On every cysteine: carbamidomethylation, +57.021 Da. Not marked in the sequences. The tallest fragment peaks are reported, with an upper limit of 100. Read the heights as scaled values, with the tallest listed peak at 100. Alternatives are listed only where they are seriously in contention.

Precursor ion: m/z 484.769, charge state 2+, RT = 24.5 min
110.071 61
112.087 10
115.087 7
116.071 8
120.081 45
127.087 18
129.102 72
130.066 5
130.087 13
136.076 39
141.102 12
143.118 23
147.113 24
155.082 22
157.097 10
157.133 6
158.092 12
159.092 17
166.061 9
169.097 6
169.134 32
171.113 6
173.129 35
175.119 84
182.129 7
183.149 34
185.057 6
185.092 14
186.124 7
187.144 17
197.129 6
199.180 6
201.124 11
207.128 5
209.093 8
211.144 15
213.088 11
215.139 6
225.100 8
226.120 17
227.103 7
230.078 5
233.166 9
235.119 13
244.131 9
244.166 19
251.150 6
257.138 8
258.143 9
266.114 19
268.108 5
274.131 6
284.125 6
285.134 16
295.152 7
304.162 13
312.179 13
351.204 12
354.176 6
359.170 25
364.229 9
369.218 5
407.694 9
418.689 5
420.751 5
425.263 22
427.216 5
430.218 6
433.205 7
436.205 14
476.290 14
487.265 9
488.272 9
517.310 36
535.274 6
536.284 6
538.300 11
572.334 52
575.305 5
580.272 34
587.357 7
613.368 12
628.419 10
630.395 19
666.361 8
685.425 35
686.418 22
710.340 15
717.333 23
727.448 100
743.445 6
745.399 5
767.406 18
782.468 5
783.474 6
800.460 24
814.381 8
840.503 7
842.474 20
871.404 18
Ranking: {"EGPLFIHR": 0.99}
Formula: C45H69N13O11
Measured neutral mass: 967.523 Da
Order taken from the database: E1-G2
Interpreted peaks:
175.119	y(1)
110.071	immonium H
572.334	y(4)
120.081	immonium F
685.425	y(5)
425.263	y(3)
266.114	b(3)-H2O
312.179	y(2)
158.092	y(1)-NH3
112.087	immonium R-NH3
295.152	y(2)-NH3
284.125	b(3)
782.468	y(6)

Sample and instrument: The analysed material came from Homo sapiens. Conditions of this sample: strain: U2OS; material: cells; genotype: TMEM55B wild type-GFP expression (adenovirus); treatment: sodium arsenite; dose: 300 µM; time: 2 h; extract: GFP pull-down, gel band, chymotrypsin digest. Instrument: Orbitrap Fusion Lumos; fragmentation: HCD.